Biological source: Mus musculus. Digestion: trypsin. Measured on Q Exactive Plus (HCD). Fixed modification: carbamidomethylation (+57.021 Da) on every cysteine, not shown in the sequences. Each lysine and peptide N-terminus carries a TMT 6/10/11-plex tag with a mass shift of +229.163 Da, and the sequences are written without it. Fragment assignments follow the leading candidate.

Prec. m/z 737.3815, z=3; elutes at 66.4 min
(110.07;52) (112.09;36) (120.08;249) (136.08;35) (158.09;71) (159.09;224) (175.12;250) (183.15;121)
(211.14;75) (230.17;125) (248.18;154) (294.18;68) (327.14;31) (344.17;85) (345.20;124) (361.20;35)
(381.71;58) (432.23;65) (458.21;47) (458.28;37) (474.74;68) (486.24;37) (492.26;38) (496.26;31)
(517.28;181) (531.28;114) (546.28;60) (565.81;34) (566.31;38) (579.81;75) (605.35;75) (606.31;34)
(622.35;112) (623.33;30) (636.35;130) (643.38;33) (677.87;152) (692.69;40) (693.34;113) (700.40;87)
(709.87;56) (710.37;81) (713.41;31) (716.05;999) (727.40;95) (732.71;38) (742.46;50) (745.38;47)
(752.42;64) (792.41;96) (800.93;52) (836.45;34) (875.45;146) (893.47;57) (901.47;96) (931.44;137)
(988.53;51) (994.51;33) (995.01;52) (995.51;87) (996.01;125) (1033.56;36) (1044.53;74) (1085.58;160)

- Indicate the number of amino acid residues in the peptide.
  16 amino acid residues.

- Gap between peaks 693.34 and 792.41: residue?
  The gap equals 99.07 and corresponds to valine (V), which has a residue mass of 99.07.

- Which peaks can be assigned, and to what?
  * 175.12 = y_1
* 361.20 = y_2
* 546.28 = y_4
* 693.34 = y_5
* 792.41 = y_6
* 345.20 = b_1
* 492.26 = b_2
* 606.31 = b_3
* 381.71 = b_4++
* 474.74 = b_6++
* 531.28 = b_7++
* 579.81 = b_8++
* 636.35 = b_9++
* 709.87 = b_10++
* 158.09 = y_1-NH3
* 344.17 = y_2-NH3
* 458.21 = y_3-NH3
* 875.45 = y_7-CH4SO
* 988.53 = y_8-CH4SO
* 1085.58 = y_9-CH4SO
* 623.33 = y_10-NH3++
* 745.38 = b_4-NH3
* 931.44 = b_6-NH3
* 1044.53 = b_7-NH3
* 716.05 = p-CH4SO+++
* 112.09 = Imm-R-NH3
* 120.08 = Imm-F
* 159.09 = Imm-W
* 230.17 = intact tag
* 710.37 = b_10++ 13C

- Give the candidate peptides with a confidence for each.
  DFNREGLPLM(ox)VFANWR
Confidence in the match: 99%

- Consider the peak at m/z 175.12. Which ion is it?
  That peak, m/z 175.12, is y_1: the last residue (R), charge 1+.

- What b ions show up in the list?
  b1, b2, b3, b4, b6, b7, b8, b9 and b10.

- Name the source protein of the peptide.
  Acetyl-CoA carboxylase 1 (Acaca, Q5SWU9), residues 2031 to 2046.